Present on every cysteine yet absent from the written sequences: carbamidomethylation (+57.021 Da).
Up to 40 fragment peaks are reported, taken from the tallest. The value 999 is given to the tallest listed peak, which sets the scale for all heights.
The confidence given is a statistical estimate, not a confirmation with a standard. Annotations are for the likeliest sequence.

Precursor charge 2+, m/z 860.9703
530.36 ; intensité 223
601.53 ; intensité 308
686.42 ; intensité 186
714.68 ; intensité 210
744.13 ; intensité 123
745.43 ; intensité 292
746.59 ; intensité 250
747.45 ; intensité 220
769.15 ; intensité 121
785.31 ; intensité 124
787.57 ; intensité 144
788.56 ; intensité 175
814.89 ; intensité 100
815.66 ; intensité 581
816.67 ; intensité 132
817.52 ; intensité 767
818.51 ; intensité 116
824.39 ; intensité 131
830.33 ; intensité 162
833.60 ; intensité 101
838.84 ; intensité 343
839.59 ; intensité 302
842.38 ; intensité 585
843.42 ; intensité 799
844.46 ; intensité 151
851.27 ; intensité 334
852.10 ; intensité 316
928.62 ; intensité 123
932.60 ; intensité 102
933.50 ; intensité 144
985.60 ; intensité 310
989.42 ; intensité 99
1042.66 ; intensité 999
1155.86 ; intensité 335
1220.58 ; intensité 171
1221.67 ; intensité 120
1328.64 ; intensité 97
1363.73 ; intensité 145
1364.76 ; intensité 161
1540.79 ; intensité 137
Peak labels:
530.36 y4
601.53 y5
714.68 y6
815.66 y7
928.62 y8
985.60 y9
1042.66 y10
1155.86 y11
686.42 y13²⁺
744.13 y14²⁺
787.57 y15²⁺
1328.64 b13
1540.79 b15
816.67 y7 M+1
Top hit: FSDSEIGGITIAHVIR[Label:13C(6)], confident, 99%
Modifications: a heavy SILAC label on R16; Chemical formula: C70[13C]6H123N21O24; Calculated mass: 1719.9251 Da; Precursor error: +0.5 ppm; Backbone bonds with an ion: 13 of 15; Protein's organism: Mus musculus; Order taken from the database: S4-E5, V14-I15

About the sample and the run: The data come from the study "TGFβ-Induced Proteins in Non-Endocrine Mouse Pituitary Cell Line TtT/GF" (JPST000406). Organism of origin: Mus musculus. The study asks which proteins are induced by TGFβ in the mouse pituitary cell line TtT/GF, which has folliculostellate and pericyte-like properties. SILAC was used: vehicle-treated cells in light medium were mixed with heavy-labelled cells treated with TGFβ or with the TGFβ receptor I inhibitor SB431542, in three experiments, with fractionated samples measured twice. The proteins were cleaved with trypsin. The data come from LTQ Orbitrap. Fragment masses are of low resolution, good to about 0.5 m/z.